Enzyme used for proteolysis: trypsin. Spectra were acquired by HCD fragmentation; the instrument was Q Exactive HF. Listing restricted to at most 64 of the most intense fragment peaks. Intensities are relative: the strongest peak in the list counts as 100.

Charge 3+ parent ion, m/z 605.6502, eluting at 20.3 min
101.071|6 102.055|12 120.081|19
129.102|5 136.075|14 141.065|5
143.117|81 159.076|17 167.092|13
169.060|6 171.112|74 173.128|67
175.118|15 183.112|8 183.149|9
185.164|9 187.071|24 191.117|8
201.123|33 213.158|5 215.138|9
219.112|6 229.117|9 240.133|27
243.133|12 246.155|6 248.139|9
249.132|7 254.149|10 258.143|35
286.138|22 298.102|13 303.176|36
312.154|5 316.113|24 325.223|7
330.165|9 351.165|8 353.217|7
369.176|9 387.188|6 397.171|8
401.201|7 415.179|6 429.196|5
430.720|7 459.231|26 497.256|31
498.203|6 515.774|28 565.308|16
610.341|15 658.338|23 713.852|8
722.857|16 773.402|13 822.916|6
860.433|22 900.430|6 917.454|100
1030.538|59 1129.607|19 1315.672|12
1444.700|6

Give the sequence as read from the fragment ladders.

From precursor m/z 605.6502 and charge 3+, the neutral mass comes to 1813.929 Da.

y series, reading in from the C-terminus, initial value water plus a proton (19.018):
y1 175.118: +156.100 = R
y2 246.155: +71.037 = A
y3 303.176: +57.021 = G
y4 497.256: +194.080 = H(+57.02)
y5 610.341: +113.085 = L/I
y6 773.402: +163.061 = Y
y7 860.433: +87.031 = S
y8 917.454: +57.021 = G
y9 1030.538: +113.084 = L/I
y10 1129.607: +99.069 = V
y 1315.672: +186.065 = a gap consistent with W, or A + D, or E + G
y 1444.700: +129.028 = E
Final y -> MH+: 370.24 = residues not identified by this step

b series, read from the N-terminus, starting from a proton (1.007):
b2 171.112: +170.105 = a gap consistent with A + V, or G + L/I
b3 258.143: +87.031 = S

From b 258.143, y 1444.700 and the neutral mass: 113.10 = L/I

Combined: [170.105 Da]SLE[186.065 Da]VLGSYLH[Carbamidomethyl]GAR. These steps give only the mass of each gap. Mass does not tell L from I, so L stands for either.

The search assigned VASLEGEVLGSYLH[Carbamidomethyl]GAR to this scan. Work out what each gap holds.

170.105 = VA (calculated 170.106)
186.065 = GE (calculated 186.064)
Whole peptide: calculated 1813.932 Da, measured 1813.929.

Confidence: 90%
Ion assignments:
| m/z | ion |
|---|---|
| 102.06 | immonium E |
| 136.08 | immonium Y |
| 141.07 | int AS-18 |
| 143.12 | a2 |
| 159.08 | int AS |
| 169.06 | int EG-18 |
| 171.11 | b2 |
| 173.13 | int SL-28 |
| 175.12 | y1 |
| 183.11 | int SL-18 |
| 185.16 | int VL-28 |
| 187.07 | int EG |
| 201.12 | int SL |
| 213.16 | int VL |
| 215.14 | int LE-28 |
| 229.12 | int EV |
| 240.13 | b3-18 |
| 243.13 | int LE |
| 246.16 | y2 |
| 249.13 | y4^2 |
| 258.14 | b3 |
| 286.14 | int GEV |
| 298.10 | int EGE-18 |
| 303.18 | y3 |
| 312.15 | int SLE-18 |
| 316.11 | int EGE |
| 330.17 | int SLE |
| 353.22 | b4-18 |
| 387.19 | int SLEG |
| 401.20 | int ASLE |
| 415.18 | int EGEV |
| 429.20 | int LEGE |
| 430.72 | y7^2 |
| 459.23 | y8^2 |
| 497.26 | y4 |
| 515.77 | y9^2 |
| 565.31 | y10^2 |
| 610.34 | y5 |
| 658.34 | y12^2 |
| 713.85 | y13-18^2 |
| 722.86 | y13^2 |
| 773.40 | y6 |
| 822.92 | y15^2 |
| 860.43 | y7 |
| 900.43 | y8-17 |
| 917.45 | y8 |
| 1030.54 | y9 |
| 1129.61 | y10 |
| 1315.67 | y12 |
| 1444.70 | y13 |